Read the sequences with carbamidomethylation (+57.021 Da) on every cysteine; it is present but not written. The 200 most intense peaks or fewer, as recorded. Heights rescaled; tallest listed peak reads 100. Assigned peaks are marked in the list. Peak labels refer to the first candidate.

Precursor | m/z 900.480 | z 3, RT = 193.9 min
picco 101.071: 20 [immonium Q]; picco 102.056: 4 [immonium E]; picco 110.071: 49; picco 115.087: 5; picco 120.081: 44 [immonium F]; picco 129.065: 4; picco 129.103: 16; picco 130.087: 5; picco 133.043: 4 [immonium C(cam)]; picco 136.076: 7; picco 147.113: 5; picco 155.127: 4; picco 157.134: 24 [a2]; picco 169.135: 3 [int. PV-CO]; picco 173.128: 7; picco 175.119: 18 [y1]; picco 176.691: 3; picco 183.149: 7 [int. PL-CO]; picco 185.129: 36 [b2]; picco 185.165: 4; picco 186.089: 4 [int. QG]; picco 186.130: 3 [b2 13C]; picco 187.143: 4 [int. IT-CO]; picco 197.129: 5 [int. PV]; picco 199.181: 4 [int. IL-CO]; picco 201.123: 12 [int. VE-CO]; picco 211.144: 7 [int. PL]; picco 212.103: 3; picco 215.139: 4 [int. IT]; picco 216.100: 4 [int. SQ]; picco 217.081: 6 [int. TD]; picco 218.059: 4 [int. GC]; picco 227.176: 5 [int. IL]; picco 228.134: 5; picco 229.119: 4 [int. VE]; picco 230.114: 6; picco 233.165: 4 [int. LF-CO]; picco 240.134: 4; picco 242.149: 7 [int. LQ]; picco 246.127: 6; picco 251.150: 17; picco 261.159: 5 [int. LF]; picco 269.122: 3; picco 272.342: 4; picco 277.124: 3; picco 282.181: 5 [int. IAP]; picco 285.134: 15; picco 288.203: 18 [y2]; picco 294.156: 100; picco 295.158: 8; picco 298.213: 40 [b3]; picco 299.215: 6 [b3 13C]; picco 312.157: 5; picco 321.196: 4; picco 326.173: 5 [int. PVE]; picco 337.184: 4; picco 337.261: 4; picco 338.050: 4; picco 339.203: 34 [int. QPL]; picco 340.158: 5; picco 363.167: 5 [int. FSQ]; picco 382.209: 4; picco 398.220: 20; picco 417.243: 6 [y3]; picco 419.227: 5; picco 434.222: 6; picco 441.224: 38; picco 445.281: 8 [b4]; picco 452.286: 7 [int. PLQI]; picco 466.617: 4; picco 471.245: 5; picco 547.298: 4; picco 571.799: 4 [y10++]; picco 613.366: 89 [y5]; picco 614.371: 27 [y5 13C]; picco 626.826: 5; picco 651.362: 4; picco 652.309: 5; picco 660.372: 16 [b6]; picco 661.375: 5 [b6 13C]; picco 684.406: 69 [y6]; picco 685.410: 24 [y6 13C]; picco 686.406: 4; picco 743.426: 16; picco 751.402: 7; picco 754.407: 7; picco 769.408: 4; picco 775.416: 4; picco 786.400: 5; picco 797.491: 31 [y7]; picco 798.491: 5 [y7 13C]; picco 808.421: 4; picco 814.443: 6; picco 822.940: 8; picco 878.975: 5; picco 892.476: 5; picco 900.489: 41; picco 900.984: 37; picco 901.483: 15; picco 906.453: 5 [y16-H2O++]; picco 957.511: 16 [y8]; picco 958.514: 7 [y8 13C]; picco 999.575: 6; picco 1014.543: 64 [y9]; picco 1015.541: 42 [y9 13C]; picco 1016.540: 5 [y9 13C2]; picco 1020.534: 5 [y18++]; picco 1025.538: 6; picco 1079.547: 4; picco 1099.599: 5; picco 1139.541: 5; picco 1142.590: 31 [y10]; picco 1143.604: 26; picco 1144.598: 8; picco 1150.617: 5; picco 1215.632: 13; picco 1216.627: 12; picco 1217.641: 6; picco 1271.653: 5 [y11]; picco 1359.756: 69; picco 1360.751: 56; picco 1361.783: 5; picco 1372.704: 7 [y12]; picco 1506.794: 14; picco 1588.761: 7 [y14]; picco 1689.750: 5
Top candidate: AILFSQPLQITDTQ[Deamidated]QGCIAPVELR
Probability: 95%
Modifications: deamidation on Q14; Chemical formula: C119H195N31O38S; Calculated mass: 2698.4000 Da; Backbone bonds with an ion: 16 of 23; Protein match: NHL repeat-containing protein 2 (NHLRC2, Q8NBF2); Location: 700-723; Protein's organism: Homo sapiens; Residues whose order the peaks leave open: A1-I2, S5-Q6, P7-I10, T11-D12, P20-V21

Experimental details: Sample from Homo sapiens. The digest was prepared with trypsin. Note that fragmentation was by HCD.